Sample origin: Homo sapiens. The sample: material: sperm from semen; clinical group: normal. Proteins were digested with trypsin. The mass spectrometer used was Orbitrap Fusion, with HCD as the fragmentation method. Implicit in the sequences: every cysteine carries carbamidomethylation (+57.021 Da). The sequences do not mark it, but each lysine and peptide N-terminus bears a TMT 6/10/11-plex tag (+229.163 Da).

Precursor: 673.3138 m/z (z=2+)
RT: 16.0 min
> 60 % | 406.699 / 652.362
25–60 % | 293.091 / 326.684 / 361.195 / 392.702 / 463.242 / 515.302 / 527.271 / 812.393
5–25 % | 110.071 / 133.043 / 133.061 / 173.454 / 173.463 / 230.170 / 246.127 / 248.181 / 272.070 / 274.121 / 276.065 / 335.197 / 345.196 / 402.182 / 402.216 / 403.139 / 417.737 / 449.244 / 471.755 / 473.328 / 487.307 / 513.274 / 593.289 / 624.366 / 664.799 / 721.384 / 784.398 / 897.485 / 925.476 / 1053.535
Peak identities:
133.06: y1 +N
293.09: y2 +C
345.20: b1 +D
402.22: b2 +G
515.30: b3 +I
652.36: b4 +H
326.68: b4++
812.39: b5 +C
406.70: b5++
925.48: b6 +L
463.24: b6++
1053.54: b7 +Q
527.27: b7++
276.07: y2-NH3
403.14: y3-H2O
487.31: a3
624.37: a4
784.40: a5
897.49: a6
664.80: precursor-NH3++
246.13: internal-CL-CO
274.12: internal-CL
402.18: internal-CLQ
110.07: immonium H
133.04: immonium C(cam)
230.17: cleaved tag
Best match: DGIHCLQCN, probability 99%
Modified residues: only the fixed ones | Elemental formula: C51[13C]4H89N16[15N]O18S2 | Bonds covered: 8 of 8 | From protein: Zona pellucida-binding protein 1 (ZPBP, Q9BS86) | Taxon: Homo sapiens | Measured neutral mass: 1344.613 Da | Residues whose order the peaks leave open: none